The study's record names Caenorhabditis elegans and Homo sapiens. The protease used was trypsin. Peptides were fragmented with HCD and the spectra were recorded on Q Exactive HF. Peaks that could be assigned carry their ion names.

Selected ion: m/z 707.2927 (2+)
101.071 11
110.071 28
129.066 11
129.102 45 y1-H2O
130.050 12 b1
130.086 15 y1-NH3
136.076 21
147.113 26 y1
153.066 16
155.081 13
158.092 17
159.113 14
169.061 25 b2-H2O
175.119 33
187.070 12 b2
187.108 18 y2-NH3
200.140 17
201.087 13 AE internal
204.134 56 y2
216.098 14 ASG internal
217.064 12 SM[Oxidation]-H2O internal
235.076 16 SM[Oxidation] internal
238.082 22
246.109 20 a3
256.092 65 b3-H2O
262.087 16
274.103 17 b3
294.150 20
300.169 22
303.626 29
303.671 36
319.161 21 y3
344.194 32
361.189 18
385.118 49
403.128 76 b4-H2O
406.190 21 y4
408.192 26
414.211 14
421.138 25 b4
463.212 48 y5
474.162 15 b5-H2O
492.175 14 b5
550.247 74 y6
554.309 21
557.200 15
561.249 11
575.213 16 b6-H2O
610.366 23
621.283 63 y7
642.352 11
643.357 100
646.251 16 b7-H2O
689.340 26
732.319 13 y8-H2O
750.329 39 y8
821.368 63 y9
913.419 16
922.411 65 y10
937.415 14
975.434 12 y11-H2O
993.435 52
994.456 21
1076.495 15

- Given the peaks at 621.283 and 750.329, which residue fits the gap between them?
  Delta = 129.046; match: glutamate (E) (residue mass 129.043).

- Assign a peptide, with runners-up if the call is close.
  [Acetyl]-SGSM[Oxidation]ATAEASGSDGK
Chance of being right: 0.99
Not ruled out: none